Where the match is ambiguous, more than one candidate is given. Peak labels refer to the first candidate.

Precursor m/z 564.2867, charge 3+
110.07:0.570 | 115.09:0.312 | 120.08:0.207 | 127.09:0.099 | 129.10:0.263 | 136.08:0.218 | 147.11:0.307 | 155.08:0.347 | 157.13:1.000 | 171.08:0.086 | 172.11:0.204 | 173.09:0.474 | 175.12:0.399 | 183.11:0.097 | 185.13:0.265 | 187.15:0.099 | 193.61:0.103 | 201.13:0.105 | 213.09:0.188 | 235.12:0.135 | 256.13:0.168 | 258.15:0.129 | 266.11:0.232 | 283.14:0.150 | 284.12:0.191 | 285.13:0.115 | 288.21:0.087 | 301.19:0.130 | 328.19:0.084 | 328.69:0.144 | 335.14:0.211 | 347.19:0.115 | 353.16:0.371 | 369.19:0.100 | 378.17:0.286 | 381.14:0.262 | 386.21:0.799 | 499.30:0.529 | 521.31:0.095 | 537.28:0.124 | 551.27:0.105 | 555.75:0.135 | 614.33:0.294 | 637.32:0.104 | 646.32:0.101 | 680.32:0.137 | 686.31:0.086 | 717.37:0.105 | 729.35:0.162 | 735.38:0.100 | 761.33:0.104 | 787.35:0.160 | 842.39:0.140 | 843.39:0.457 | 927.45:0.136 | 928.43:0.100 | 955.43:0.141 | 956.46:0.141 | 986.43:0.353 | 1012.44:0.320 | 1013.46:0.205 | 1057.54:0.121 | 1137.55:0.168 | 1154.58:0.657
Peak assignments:
110.07 imm(H)
157.13 a2
175.12 y1
183.11 internal LS-H2O
185.13 b2
193.61 y3++
201.13 internal LS
235.12 internal HP
335.14 internal SQH-H2O
353.16 internal SQH
369.19 y3-NH3
386.21 y3
499.30 y4
537.28 b5
614.33 y5
637.32 y11-H2O++
646.32 y11++
717.37 b7-H2O
729.35 y6
735.38 b7
843.39 y7
1057.54 y9
1137.55 y10-NH3
1154.58 y10
Proposed peptides:
  ALSQHPTINDDLPNR - 0.99
PTMs: none
Molecular formula: C71H115N23O25
Calculated mass: 1689.8434 Da
Mass error: -3.1 ppm
Matched intensity: 49%
Bonds covered: 11 of 14
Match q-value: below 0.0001
Source protein: Flavin-containing monooxygenase 5 (FMO5, A6QLN7)
Protein positions: 278-292
Species: Bos taurus
Measured neutral mass: 1689.838 Da

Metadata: This sample is of Bos taurus origin. Sample details: strain: Holstein; material: rumen epithelium. Proteins were digested with trypsin. The instrument in this experiment was Q Exactive HF; ions were fragmented by HCD.